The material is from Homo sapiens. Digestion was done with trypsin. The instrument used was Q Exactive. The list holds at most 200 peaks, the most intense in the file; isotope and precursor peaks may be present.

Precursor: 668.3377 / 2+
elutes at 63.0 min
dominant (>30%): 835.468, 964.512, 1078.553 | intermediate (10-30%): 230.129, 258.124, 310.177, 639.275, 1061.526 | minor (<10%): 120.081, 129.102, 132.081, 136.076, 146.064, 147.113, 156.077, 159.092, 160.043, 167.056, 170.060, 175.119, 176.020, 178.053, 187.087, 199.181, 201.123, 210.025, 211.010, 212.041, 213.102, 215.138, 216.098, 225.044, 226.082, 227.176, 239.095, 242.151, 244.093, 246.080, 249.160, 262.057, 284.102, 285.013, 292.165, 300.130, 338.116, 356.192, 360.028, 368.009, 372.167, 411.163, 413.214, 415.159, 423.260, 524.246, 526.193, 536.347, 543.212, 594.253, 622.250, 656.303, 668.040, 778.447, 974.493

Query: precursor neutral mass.
Evaluating 2 × (m/z − 1.00728) gives 1334.661 Da.

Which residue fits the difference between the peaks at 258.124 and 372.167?
Gap: 114.043 | Match: asparagine (N) | Residue mass: 114.043

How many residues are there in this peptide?
Residue count: 11.

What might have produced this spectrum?
- AWNEGNQIIYK (secure, 99%)

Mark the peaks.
[(147.113, "y1 +K"), (310.177, "y2 +Y"), (423.260, "y3 +I"), (536.347, "y4 +I"), (778.447, "y6 +NQ"), (835.468, "y7 +G"), (964.512, "y8 +E"), (1078.553, "y9 +N"), (258.124, "b2 +AW"), (372.167, "b3 +N"), (129.102, "y1-H2O"), (292.165, "y2-H2O"), (1061.526, "y9-NH3"), (230.129, "a2"), (199.181, "int(II-CO)"), (216.098, "int(NE-CO)"), (226.082, "int(NE-H2O)"), (227.176, "int(II)"), (242.151, "int(QI)"), (244.093, "int(NE)"), (300.130, "int(GNQ)"), (356.192, "int(NQI)"), (413.214, "int(GNQI)"), (415.159, "int(NEGN)"), (136.076, "imm(Y)"), (159.092, "imm(W)")]

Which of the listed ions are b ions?
b2 and b3.

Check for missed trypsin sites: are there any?
No site was missed.

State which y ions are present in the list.
y1, y2, y3, y4, y6, y7, y8 and y9.

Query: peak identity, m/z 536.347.
Identity of m/z 536.347: y4 - the last 4 residues (IIYK), charge 1+.